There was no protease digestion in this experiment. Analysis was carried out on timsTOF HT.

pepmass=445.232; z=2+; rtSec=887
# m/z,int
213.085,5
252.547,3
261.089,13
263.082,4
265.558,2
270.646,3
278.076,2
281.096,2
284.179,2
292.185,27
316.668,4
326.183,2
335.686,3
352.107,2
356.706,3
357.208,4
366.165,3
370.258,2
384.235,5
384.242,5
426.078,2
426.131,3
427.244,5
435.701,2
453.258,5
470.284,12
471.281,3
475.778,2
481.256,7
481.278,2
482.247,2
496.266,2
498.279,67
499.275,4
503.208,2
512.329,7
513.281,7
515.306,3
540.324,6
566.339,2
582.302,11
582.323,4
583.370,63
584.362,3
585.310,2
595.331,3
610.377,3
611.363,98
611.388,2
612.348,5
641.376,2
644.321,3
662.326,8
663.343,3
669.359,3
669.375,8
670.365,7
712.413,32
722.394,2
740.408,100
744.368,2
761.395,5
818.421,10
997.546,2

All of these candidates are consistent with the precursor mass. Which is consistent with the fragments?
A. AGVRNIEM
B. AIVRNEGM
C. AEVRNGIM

A, which is AGVRNIEM. Totals of matched b and y ions: 7 for A, 2 for B and 2 for C.

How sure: secure, 99%
Assignments: 261.089 y2-18, 384.235 b4, 427.244 internal GVRN, 470.284 a5, 481.256 b5-17, 498.279 b5, 513.281 internal RNIE, 583.370 a6, 611.363 b6, 644.321 y5-18, 662.326 y5, 712.413 a7, 722.394 b7-18, 740.408 b7, 744.368 y6-17, 761.395 y6, 818.421 y7